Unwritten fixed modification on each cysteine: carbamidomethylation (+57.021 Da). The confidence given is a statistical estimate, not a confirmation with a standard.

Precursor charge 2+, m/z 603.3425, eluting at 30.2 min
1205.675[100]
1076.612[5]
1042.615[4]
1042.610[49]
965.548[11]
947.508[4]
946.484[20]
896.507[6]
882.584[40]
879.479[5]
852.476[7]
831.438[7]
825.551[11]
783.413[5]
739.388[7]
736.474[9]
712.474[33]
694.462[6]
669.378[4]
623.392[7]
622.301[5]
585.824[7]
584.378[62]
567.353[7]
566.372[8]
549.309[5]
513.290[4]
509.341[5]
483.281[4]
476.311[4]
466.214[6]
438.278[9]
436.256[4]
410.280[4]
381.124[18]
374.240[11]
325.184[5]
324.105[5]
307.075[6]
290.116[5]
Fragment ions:
- precursor, 1205.675
- y5, 584.378
- y9, 1042.610
- y8, 882.584
- y6, 712.474
- b8, 946.484
- b3, 381.124
- y7, 825.551
- y3, 374.240
- y5-NH3, 567.353
- b2, 324.105
- b5, 622.301
What it could be:
1. YCGLKPINIK	99%
Elemental formula: C55H92N14O14S; Precursor mass error: +5.5 ppm; Matched intensity: 69%; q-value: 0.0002; Residues the ladder does not order: P6-I7, I9-K10

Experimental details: The specimen is from Adineta vaga. Recorded for this sample: material: whole animal soluble protein extract. Enzymatic digestion was performed using trypsin. Instrument = timsTOF Pro.